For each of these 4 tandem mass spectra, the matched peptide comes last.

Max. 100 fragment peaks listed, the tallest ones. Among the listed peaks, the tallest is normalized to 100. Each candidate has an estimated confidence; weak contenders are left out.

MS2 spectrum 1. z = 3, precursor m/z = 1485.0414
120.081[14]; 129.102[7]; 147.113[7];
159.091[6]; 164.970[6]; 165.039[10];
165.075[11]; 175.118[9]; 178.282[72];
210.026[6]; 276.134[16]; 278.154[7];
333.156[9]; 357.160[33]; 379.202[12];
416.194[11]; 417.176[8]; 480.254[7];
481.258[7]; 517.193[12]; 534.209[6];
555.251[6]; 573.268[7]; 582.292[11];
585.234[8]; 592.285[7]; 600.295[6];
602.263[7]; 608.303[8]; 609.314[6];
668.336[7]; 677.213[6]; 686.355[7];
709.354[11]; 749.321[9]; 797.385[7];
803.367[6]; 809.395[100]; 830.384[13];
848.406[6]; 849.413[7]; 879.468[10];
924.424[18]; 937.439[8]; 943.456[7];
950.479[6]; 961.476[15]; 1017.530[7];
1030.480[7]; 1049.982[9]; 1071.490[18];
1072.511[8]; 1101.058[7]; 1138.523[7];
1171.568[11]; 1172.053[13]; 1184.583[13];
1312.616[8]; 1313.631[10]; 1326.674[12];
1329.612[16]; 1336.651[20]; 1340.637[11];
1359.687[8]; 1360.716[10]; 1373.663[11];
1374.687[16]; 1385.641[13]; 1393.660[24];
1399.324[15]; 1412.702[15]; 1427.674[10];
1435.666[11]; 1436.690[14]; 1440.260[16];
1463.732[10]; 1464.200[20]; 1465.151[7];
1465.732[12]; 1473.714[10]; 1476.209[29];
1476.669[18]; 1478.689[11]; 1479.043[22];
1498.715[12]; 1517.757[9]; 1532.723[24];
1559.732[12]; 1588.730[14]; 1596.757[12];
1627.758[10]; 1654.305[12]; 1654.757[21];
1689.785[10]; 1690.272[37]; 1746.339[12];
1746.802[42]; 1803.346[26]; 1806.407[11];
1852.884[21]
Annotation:
147.113,y1
278.154,y2
379.202,y3
608.303,y5
709.354,y6
879.468,y8
950.479,y9
1336.651,y13
1049.982,y19 2+
1172.053,y21 2+
1329.612,y24 2+
1435.666,y26 2+
1464.200,y27 2+
1532.723,y28 2+
1654.757,y30 2+
1690.272,y31 2+
1746.802,y32 2+
1803.346,y33 2+
1852.884,y34 2+
276.134,b2
333.156,b3
749.321,b6
848.406,b7
961.476,b8
129.102,y1-H2O
1588.730,y29-NH3 2+
416.194,b4-H2O
417.176,b4-NH3
602.263,b5-H2O
830.384,b7-H2O
943.456,b8-H2O
1412.702,b25-H2O 2+
1479.043,prec-H2O 3+
120.081,F immonium
159.091,W immonium
Leading candidate: FQGTWEVILADEHGVIAEDMISRFPC(cam)N(deam)GNSQAGLTTQTMK, strong
Molecular formula: C192H298N52O64S3
Calculated monoisotopic mass: 4452.0825 Da
Order not shown by the fragments: F1-Q2, T4-E6, D11-E12, V15-I16, A17-D19, M20-I21, S22-N27, G28-Q31, G33-L34, T36-Q37

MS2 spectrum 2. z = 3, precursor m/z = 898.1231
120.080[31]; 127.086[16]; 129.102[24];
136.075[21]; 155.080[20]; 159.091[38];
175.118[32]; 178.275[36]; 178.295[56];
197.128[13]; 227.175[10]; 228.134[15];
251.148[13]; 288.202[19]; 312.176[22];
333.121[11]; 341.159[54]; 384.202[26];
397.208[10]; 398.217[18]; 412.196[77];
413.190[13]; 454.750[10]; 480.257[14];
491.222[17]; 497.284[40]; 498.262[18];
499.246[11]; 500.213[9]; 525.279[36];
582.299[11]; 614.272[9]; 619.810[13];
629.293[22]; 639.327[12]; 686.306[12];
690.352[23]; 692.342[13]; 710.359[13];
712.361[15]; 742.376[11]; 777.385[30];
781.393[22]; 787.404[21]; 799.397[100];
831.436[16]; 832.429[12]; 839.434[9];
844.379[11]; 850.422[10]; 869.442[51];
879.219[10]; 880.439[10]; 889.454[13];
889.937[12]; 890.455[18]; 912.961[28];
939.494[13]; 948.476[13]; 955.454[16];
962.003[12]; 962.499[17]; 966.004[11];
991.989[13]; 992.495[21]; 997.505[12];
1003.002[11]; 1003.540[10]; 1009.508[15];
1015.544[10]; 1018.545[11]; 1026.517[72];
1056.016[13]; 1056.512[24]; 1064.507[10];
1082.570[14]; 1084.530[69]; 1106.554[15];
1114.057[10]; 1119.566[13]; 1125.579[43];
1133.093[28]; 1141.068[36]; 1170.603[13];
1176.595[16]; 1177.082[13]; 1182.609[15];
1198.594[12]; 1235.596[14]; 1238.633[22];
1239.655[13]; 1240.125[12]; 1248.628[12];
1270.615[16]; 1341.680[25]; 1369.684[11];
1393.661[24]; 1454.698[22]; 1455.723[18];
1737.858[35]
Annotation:
175.118,y1
312.176,y2
629.293,y4
742.376,y5
799.397,y6
1026.517,y8
1125.579,y9
1341.680,y11
1737.858,y15
869.442,y15 2+
912.961,y16 2+
948.476,y17 2+
991.989,y18 2+
1056.016,y20 2+
1084.530,y21 2+
1141.068,y22 2+
1176.595,y23 2+
155.080,b2
341.159,b3
412.196,b4
525.279,b5
582.299,b6
639.327,b7
710.359,b8
955.454,b11
1009.508,y8-NH3
692.342,b8-H2O
850.422,b10-H2O
127.086,a2
384.202,a4
497.284,a5
228.134,internal-VQ
397.208,internal-PGEL
500.213,internal-PGELC
159.091,W immonium
992.495,y18 2+ isotope
1056.512,y20 2+ isotope
Leading candidate: GPWALGGASASPGELCLVQVGLMWHR, very strong
Molecular formula: C121H186N34O32S2
Calculated monoisotopic mass: 2691.3414 Da
Order not shown by the fragments: G1-P2, P12-L15, C16-L17, Q19-V20, M23-W24

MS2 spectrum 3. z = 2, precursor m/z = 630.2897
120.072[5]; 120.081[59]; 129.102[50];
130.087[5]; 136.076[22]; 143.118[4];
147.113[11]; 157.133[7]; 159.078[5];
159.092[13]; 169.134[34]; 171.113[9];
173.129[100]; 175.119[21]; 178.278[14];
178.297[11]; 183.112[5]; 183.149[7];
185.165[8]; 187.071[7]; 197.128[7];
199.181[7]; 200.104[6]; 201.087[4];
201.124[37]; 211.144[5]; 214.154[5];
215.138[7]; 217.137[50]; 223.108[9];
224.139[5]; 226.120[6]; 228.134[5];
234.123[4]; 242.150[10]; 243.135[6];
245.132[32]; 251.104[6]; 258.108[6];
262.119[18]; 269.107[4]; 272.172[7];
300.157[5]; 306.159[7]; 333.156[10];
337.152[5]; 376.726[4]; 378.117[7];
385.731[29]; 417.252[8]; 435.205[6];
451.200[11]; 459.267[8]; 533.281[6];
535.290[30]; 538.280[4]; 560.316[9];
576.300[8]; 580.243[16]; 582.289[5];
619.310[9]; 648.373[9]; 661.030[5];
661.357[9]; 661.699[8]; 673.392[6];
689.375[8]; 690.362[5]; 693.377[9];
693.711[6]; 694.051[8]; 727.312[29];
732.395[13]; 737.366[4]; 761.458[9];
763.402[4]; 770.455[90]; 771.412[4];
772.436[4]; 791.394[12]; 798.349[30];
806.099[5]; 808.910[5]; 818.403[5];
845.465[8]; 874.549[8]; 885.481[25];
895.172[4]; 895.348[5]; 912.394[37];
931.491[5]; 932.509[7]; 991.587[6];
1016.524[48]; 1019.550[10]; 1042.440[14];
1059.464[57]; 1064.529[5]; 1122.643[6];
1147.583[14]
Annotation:
147.113,y1
337.152,y3
451.200,y4
580.243,y5
727.312,y6
798.349,y7
912.394,y8
1059.464,y9
201.124,b2
129.102,y1-H2O
130.087,y1-NH3
1042.440,y9-NH3
183.112,b2-H2O
173.129,a2
333.156,internal-FNA
120.081,F immonium
Leading candidate: SIFNAFENSCK, very strong
Molecular formula: C55H82N14O18S
Calculated monoisotopic mass: 1258.5652 Da
Order not shown by the fragments: S1-I2, S9-C10

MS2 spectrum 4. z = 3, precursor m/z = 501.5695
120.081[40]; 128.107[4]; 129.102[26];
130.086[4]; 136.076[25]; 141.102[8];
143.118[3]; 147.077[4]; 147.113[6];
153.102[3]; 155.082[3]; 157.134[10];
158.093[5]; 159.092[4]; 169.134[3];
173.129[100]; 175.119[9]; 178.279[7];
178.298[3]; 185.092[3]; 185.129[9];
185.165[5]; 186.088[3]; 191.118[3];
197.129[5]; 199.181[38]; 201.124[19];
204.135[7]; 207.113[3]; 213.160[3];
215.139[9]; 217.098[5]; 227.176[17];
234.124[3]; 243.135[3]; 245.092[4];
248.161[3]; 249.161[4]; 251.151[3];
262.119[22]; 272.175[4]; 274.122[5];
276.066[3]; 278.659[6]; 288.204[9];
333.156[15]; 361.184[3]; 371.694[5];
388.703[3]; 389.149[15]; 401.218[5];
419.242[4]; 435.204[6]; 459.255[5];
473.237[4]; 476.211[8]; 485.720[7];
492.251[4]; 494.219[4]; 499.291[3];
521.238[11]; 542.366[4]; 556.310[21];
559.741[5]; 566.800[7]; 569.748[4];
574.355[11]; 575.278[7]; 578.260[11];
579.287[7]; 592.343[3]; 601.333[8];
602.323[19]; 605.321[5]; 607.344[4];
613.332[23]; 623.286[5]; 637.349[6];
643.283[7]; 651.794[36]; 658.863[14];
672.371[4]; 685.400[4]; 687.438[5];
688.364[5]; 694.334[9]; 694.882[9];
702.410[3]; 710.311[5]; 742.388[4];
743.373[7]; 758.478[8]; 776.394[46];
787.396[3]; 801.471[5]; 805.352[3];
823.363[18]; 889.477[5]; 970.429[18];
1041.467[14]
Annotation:
147.113,y1
204.135,y2
579.287,y5
823.363,y7
970.429,y8
485.720,y8 2+
1041.467,y9
521.238,y9 2+
578.260,y10 2+
651.794,y11 2+
201.124,b2
129.102,y1-H2O
130.086,y1-NH3
805.352,y7-H2O
569.748,y10-NH3 2+
643.283,y11-NH3 2+
173.129,a2
333.156,internal-FNA
120.081,F immonium
Leading candidate: SIFNAFEN(deam)SC(cam)KGK, very strong
Molecular formula: C65H99N17O22S
Calculated monoisotopic mass: 1501.6871 Da
Order not shown by the fragments: S1-I2, E7-N8, S9-K11

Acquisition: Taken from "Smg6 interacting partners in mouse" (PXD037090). The sample was prepared from Mus musculus. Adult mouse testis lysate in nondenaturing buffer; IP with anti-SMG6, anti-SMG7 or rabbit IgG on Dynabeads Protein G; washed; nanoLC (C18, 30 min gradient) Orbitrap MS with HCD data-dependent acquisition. Protease: trypsin. Fragment spectra were generated by HCD and measured on LTQ Orbitrap Elite.